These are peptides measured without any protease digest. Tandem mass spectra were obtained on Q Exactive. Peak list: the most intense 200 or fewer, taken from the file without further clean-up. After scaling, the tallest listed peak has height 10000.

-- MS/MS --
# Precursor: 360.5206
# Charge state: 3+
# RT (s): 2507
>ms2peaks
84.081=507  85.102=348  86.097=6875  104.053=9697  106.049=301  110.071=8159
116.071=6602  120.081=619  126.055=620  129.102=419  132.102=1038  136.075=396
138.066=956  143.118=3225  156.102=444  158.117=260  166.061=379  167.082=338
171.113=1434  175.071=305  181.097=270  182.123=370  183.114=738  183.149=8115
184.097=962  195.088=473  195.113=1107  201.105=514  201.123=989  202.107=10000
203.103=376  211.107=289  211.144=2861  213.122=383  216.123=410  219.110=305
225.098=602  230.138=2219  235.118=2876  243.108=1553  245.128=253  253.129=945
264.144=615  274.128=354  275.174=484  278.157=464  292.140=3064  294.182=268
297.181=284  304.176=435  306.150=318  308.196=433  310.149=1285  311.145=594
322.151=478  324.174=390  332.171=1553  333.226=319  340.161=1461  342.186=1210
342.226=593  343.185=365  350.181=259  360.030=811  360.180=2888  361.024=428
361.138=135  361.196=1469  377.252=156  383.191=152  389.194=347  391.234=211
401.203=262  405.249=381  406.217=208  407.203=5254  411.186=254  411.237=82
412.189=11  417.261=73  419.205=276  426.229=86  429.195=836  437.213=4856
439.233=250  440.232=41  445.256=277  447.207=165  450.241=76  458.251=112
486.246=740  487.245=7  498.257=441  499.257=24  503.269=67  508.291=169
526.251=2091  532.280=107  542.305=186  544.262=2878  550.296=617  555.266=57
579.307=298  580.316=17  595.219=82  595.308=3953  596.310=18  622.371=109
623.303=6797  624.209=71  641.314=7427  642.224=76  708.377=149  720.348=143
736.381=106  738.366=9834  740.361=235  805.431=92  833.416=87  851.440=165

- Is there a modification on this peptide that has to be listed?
  No modification to report.

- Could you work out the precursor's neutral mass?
  1078.540 Da, where the mass equals 3 times (m/z − 1.00728).

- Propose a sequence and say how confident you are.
  MPLPPHPGHP
Confidence in the match: confident, 99%
Close rivals: -

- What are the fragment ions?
  86.097 = imm. L/I; 104.053 = imm. M; 110.071 = imm. H; 116.071 = y1; 183.149 = internal PL-CO; 195.088 = internal GH; 195.113 = internal PP; 201.105 = a2; 211.144 = internal PL; 235.118 = y2-H2O; 253.129 = y2; 292.140 = y3-H2O; 308.196 = internal PLP; 310.149 = y3; 324.174 = b3-H2O; 332.171 = internal PPH; 342.186 = b3; 389.194 = y4-H2O; 405.249 = internal PLPP; 407.203 = y4; 426.229 = y8²⁺; 429.195 = internal HPGH; 439.233 = b4; 440.232 = b4 iso1; 445.256 = internal LPPH; 486.246 = internal PPHPG; 487.245 = internal PPHPG iso1; 526.251 = internal PHPGH; 542.305 = internal PLPPH; 544.262 = y5; 623.303 = internal PPHPGH; 641.314 = y6; 738.366 = y7; 851.440 = y8

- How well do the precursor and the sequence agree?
  By calculation the m/z is 360.5200, which means an error of +1.6 ppm.

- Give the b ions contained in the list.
  b3 and b4.

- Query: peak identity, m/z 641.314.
  m/z 641.314 is labelled y6, which refers to the last 6 residues (PHPGHP), charge 1+.